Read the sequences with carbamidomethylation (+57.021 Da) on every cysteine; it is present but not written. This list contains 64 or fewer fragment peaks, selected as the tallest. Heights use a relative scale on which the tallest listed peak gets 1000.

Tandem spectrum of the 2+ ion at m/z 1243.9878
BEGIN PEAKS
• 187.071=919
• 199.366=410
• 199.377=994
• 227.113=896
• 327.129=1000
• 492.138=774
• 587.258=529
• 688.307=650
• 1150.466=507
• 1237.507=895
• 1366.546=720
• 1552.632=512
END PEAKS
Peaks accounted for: y2 +AH at 227.113; y5 +CTV at 587.258; y6 +T at 688.307; y10 at 1150.466; y11 +S at 1237.507; y12 +E at 1366.546; y13 +W at 1552.632; b2 +GE at 187.071; b4-H2O at 327.129; CSED internal at 492.138
Match: GEASVCSEDWESGEEFTCTVAH (90%)
Mods: only the fixed ones
Theoretical neutral mass: 2485.9638 Da
Bond coverage: 8 of 21
Measured neutral mass: 2485.961 Da
Termini: one end was not made by the enzyme

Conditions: Organism: Bos taurus. Sample conditions: strain: TBL20 (BL20 infected with Theileria annulata Hissar); material: extracellular vesicles from culture supernatant; treatment: Theileria annulata infection; time: 12 hours conditioning; medium: RPMI with 20% EV-depleted fetal calf serum; extract: ultracentrifugation EV pellet, tryptic digest. Protein digestion was performed with trypsin. Spectrometer: Q Exactive.